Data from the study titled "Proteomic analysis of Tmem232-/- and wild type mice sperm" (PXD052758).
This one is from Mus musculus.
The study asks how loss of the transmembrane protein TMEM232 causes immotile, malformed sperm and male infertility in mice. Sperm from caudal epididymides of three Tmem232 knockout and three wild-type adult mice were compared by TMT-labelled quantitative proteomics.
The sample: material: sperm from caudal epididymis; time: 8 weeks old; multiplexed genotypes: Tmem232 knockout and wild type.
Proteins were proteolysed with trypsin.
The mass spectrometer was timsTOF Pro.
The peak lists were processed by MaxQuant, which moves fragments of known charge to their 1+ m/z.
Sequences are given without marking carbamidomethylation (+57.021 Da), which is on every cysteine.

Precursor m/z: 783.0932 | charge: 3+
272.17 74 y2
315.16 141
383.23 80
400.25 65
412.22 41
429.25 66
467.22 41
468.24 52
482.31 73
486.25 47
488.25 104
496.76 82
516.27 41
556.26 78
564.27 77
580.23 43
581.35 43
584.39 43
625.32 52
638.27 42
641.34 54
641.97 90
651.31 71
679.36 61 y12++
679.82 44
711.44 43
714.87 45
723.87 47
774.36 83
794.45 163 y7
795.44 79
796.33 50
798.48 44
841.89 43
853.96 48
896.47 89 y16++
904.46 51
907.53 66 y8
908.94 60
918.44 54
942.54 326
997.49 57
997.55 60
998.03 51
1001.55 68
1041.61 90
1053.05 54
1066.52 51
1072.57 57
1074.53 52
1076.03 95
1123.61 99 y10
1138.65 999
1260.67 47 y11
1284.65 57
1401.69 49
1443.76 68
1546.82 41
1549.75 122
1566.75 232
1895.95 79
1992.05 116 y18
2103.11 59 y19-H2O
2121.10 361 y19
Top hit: ILESLSFLSPHSEIPEAPKPR
Confidence: good
Molecular formula: C107H171N27O32
Monoisotopic mass: 2346.2583 Da
Mass error: -0.2 ppm
Bond coverage: 9 of 20
Organism: Mus musculus
Measured neutral mass: 2346.258 Da
Residues whose order the peaks leave open: S4-L5, S6-S9, S12-E13, P15-K19, P20-R21